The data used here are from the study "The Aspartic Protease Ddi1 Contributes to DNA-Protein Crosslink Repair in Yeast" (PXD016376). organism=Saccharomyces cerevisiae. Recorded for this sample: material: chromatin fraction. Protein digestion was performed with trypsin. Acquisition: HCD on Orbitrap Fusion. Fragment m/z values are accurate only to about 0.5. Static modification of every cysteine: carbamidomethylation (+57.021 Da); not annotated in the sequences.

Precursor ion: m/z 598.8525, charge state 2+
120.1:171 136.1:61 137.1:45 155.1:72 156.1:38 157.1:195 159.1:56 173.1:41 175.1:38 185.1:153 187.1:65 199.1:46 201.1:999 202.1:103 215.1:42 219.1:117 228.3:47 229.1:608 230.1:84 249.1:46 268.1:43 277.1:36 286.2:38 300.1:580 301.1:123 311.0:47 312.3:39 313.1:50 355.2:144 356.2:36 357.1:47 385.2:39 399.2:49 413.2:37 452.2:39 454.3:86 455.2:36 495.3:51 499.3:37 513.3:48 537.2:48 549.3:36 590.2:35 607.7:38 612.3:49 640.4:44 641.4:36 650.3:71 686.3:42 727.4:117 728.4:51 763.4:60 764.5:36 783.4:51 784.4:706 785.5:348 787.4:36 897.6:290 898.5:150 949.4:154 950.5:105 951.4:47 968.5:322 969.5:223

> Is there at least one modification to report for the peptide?
Yes; a heavy SILAC label on K12.

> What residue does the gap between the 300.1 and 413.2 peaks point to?
The residue matching the gap of 113.1 is leucine or isoleucine (L/I), residue mass 113.1.

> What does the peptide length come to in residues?
12 residues in total.

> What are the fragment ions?
155.1	y1+ +K(+8)
268.1	y2+ +I
355.2	y3+ +S
454.3	y4+ +V
640.4	y6+ +SV
727.4	y7+ +S
784.4	y8+ +G
897.6	y9+ +L
968.5	y10+ +A
229.1	b2+ +DI
300.1	b3+ +A
413.2	b4+ +L
452.2	b5-H2O+
201.1	a2+
385.2	a4+
356.2	y3+ 13C
455.2	y4+ 13C
728.4	y7+ 13C
785.5	y8+ 13C
898.5	y9+ 13C
969.5	y10+ 13C

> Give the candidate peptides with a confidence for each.
* DIALGSSVVSIK(+8) [99%]